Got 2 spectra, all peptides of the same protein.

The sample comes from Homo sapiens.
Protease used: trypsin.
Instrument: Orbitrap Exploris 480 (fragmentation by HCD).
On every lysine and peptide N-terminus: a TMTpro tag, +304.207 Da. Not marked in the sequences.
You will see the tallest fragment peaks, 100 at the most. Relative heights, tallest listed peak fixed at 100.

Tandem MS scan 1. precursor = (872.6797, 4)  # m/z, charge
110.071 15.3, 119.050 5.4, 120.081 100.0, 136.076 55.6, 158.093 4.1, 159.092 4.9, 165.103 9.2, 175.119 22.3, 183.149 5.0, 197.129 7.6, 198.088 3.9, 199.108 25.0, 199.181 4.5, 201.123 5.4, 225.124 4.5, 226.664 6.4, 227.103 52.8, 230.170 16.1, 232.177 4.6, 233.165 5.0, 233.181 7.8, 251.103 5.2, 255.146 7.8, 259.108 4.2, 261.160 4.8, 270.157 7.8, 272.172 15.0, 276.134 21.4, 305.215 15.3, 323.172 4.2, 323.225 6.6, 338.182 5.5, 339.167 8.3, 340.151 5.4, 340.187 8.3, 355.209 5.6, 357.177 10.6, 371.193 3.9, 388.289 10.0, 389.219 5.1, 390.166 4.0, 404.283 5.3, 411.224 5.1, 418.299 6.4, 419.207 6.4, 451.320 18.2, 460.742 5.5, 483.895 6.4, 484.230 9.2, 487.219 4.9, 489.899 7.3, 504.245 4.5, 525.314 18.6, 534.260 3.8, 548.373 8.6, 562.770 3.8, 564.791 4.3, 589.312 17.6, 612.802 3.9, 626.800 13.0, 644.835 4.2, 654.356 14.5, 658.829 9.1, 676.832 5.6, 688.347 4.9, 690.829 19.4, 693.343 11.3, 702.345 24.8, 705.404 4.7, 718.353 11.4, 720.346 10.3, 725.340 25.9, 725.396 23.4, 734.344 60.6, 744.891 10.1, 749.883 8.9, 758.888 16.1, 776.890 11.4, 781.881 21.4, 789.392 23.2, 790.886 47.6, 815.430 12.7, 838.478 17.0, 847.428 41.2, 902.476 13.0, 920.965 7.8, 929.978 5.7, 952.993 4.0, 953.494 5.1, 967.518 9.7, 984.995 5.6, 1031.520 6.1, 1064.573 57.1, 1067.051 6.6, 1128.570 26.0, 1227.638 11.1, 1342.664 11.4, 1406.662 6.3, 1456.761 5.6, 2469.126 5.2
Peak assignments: 175.119 = y1 +R; 272.172 = y2 +P; 419.207 = y3 +M(+15.99); 589.312 = y5 +GI; 718.353 = y6 +E; 789.392 = y7 +A; 902.476 = y8 +I; 1031.520 = y9 +E; 1128.570 = y10 +P; 564.791 = y10++; 1406.662 = y12 +DY; 460.742 = b5++; 534.260 = b6++ +M(+15.99); 562.770 = b7++ +G; 626.800 = b8++ +Q; 690.829 = b9++ +Q; 734.344 = b10++ +S; 790.886 = b11++ +L; 847.428 = b12++ +L; 920.965 = b13++ +F; 984.995 = b14++ +Q; 158.093 = y1-NH3; 255.146 = y2-NH3; 355.209 = y3-CH4SO; 525.314 = y5-CH4SO; 654.356 = y6-CH4SO; 725.396 = y7-CH4SO; 838.478 = y8-CH4SO; 967.518 = y9-CH4SO; 1064.573 = y10-CH4SO; 1227.638 = y11-CH4SO; 1342.664 = y12-CH4SO; 725.340 = b10-H2O++; 781.881 = b11-H2O++; 199.108 = int. PE-CO; 201.123 = int. SL; 227.103 = int. PE; 233.165 = int. LF-CO; 261.160 = int. LF; 276.134 = int. FQ; 340.187 = int. PEI; 357.177 = int. QID; 371.193 = int. IAEG; 389.219 = int. LFQ; 390.166 = int. YPE; 411.224 = int. PEIA; 504.245 = int. FQID; 120.081 = immonium F; 136.076 = immonium Y; 305.215 = whole tag
Proposed sequence: QRDSEM(+15.99)GQQSLLFQIDYPEIAEGIM(+15.99)PR
Estimated probability: 0.99

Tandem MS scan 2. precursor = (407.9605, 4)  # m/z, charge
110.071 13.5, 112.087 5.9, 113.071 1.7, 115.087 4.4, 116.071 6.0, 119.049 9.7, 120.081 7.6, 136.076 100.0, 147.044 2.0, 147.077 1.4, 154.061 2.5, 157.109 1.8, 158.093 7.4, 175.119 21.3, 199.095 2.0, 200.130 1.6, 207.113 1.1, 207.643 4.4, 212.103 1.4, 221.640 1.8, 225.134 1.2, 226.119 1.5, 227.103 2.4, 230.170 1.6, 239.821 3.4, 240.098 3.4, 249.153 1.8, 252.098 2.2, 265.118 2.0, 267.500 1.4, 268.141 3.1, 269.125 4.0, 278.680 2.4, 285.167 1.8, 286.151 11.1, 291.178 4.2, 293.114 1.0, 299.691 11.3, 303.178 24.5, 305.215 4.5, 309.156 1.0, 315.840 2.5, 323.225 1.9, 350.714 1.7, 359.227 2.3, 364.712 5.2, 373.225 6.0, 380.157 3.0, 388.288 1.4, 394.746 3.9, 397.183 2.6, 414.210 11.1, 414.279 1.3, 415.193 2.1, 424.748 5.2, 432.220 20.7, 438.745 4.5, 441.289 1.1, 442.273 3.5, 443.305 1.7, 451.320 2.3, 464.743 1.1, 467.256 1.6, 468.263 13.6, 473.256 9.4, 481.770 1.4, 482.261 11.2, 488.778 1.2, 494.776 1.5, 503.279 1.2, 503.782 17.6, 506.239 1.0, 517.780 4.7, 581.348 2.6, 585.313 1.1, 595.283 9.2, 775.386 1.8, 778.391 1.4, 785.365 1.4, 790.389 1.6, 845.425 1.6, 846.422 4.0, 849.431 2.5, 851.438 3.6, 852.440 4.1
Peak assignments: 175.119 = y1 +R; 303.178 = y2 +Q; 432.220 = y3 +E; 595.283 = y4 +Y; 442.273 = b1 +H; 221.640 = b1++; 299.691 = b2++ +R; 200.130 = b2+++; 373.225 = b3++ +F; 249.153 = b3+++; 438.745 = b4++ +M; 482.261 = b5++ +S; 517.780 = b6++ +A; 157.109 = y1-H2O; 158.093 = y1-NH3; 285.167 = y2-H2O; 286.151 = y2-NH3; 414.210 = y3-H2O; 415.193 = y3-NH3; 581.348 = b2-NH3; 291.178 = b2-NH3++; 364.712 = b3-NH3++; 473.256 = b5-H2O++; 414.279 = a1; 265.118 = int. YE-CO; 293.114 = int. YE; 110.071 = immonium H; 112.087 = immonium R-NH3; 120.081 = immonium F; 136.076 = immonium Y; 305.215 = whole tag
Proposed sequence: HRFMSAYEQR
Estimated probability: 0.99

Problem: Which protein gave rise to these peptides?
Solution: Splicing factor 3A subunit 2 (SF3A2, Q15428).

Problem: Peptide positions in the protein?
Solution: QRDSEMGQQSLLFQIDYPEIAEGIMPR (122-148), HRFMSAYEQR (149-158).

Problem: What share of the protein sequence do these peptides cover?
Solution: The sequence coverage is 37 of 464 residues, equal to 8%.